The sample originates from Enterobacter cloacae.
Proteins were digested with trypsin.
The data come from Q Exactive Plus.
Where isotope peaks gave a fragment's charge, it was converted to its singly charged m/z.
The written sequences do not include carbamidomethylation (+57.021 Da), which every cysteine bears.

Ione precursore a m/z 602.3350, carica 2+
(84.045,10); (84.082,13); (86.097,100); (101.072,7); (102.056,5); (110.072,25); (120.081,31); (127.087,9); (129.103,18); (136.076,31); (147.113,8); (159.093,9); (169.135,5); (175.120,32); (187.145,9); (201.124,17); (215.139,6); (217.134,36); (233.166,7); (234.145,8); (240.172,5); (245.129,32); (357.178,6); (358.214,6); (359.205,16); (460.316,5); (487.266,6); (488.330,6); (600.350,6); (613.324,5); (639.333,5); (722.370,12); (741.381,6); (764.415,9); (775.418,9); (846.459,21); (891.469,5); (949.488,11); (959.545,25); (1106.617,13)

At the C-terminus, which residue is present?
Lysine [K].

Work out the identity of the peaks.
y1 +K (147.113); y2 +S (234.145); y4 +LL (460.316); y7 +DAE (775.418); y8 +A (846.459); y9 +L (959.545); y10 +F (1106.617); b2 +PF (245.129); b3 +L (358.214); y1-H2O (129.103); a2 (217.134); LS internal (201.124); imm. E-H2O (84.045); imm. K-NH3 (84.082); imm. L/I (86.097); imm. E (102.056); imm. F (120.081)

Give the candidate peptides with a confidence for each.
#1 PFLADAELLSK (prob. 99%)

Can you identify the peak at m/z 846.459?
It is y8 at m/z 846.459: the last 8 residues (ADAELLSK), charge 1+.

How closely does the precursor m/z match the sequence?
That is an error of +0.6 ppm, since the calculated m/z is 602.3346.

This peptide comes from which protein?
NADPH-dependent 2,4-dienoyl-CoA reductase (WP5S18C02_42910, A0A6S5KDI6), residues 314 to 324 (not unique: other genes encoding it, 8).